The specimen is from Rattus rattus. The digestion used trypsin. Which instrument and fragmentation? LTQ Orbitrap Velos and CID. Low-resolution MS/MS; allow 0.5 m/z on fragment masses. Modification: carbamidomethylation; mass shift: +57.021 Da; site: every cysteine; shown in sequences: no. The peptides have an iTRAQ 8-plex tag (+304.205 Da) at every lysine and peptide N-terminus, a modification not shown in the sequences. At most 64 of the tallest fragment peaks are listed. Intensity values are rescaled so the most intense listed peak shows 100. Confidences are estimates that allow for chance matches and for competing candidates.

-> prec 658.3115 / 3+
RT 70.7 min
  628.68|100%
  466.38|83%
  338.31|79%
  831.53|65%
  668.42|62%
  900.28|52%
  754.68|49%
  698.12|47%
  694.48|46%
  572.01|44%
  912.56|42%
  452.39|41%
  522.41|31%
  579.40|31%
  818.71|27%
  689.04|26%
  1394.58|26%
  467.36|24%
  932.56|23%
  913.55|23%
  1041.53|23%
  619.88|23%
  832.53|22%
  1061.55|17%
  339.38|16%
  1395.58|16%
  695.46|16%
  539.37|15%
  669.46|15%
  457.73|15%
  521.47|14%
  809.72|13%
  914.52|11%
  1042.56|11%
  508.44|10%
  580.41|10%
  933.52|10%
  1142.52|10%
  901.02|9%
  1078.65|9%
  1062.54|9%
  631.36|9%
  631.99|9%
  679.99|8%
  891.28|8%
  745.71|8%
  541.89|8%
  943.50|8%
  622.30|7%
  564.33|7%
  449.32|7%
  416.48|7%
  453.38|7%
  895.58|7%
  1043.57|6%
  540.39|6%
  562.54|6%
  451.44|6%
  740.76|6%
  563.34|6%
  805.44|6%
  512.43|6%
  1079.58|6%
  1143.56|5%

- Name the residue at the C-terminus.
  R (arginine).

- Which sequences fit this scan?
  FSEYTEW(diox)DLQYR
Match probability: 90%

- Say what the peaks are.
  338.31 y2, 466.38 y3, 579.40 y4, 694.48 y5, 912.56 y6, 1041.53 y7, 1142.52 y8, 572.01 y8 2+, 452.39 b1, 539.37 b2, 668.42 b3, 831.53 b4, 416.48 b4 2+, 932.56 b5, 1061.55 b6, 1394.58 b8, 698.12 b8 2+, 754.68 b9 2+, 818.71 b10 2+, 900.28 b11 2+, 449.32 y3-NH3, 895.58 y6-NH3, 512.43 y7-H2O 2+, 522.41 b6-H2O 2+, 631.36 b7-H2O 2+, 689.04 b8-H2O 2+, 809.72 b10-H2O 2+, 891.28 b11-H2O 2+, 521.47 y7 2+ or b2-H2O, 453.38 b1 iso1, 467.36 y3 iso1, 540.39 b2 iso1, 580.41 y4 iso1, 669.46 b3 iso1, 695.46 y5 iso1, 832.53 b4 iso1, 913.55 y6 iso1, 933.52 b5 iso1, 1042.56 y7 iso1, 1062.54 b6 iso1, 1143.56 y8 iso1, 1395.58 b8 iso1

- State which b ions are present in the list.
  b1, b2, b3, b4, b5, b6, b8, b9, b10 and b11.